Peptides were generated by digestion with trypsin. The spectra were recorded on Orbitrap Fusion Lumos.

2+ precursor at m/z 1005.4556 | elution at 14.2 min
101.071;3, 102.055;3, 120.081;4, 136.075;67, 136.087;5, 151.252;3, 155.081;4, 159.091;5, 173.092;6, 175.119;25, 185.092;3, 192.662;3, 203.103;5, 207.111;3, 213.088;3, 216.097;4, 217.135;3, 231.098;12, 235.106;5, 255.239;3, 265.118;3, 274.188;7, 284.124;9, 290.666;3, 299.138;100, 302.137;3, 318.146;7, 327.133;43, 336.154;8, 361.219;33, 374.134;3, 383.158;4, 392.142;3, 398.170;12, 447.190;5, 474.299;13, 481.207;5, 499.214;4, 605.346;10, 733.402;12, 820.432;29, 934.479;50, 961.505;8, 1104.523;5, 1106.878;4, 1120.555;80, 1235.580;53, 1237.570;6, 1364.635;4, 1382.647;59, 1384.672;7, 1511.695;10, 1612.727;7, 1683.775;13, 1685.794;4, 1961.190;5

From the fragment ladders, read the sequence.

Precursor: m/z 1005.4556; charge: 2+; neutral mass: 2008.897 Da.

Stepping through the y ions from the C-terminus, beginning from water plus a proton (19.018):
y1 175.119: +156.101 = R
y2 274.188: +99.069 = V
y3 361.219: +87.031 = S
y4 474.299: +113.080 = L/I
y5 605.346: +131.047 = M
y6 733.402: +128.056 = Q
y7 820.432: +87.030 = S
y8 934.479: +114.047 = N
y9 1120.555: +186.076 = W
y10 1235.580: +115.025 = D
y11 1382.647: +147.067 = F
y12 1511.695: +129.048 = E
y13 1612.727: +101.032 = T
y14 1683.775: +71.048 = A
From the last y ion to the whole peptide (MH+): 326.13 = perhaps Y + Y

We read the b series from the N-terminus, starting from a proton (1.007):
b2 327.133: +326.126 = perhaps Y + Y
b3 398.170: +71.037 = A
b4 499.214: +101.044 = T

Partial sequence: [326.126]ATEFDWNSQMLSVR. L stands for leucine or isoleucine, which have the same mass.

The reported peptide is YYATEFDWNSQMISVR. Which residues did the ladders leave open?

326.126 = YY (calculated 326.127)
The peptide's calculated mass is 2008.899 Da.

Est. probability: 0.99
Annotation:
175.119	y1
274.188	y2
361.219	y3
474.299	y4
605.346	y5
733.402	y6
820.432	y7
934.479	y8
1120.555	y9
1235.580	y10
1382.647	y11
1511.695	y12
1612.727	y13
1683.775	y14
327.133	b2
398.170	b3
499.214	b4
1364.635	y11-H2O
481.207	b4-H2O
299.138	a2
155.081	int. AT-H2O
173.092	int. AT
203.103	int. TE-CO
207.111	int. YA-CO
213.088	int. TE-H2O
216.097	int. SQ
231.098	int. TE
235.106	int. YA
284.124	int. ATE-H2O
302.137	int. ATE
318.146	int. YAT-H2O
336.154	int. YAT
374.134	int. EFD-H2O
392.142	int. EFD
101.071	Q immonium
102.055	E immonium
120.081	F immonium
136.075	Y immonium
159.091	W immonium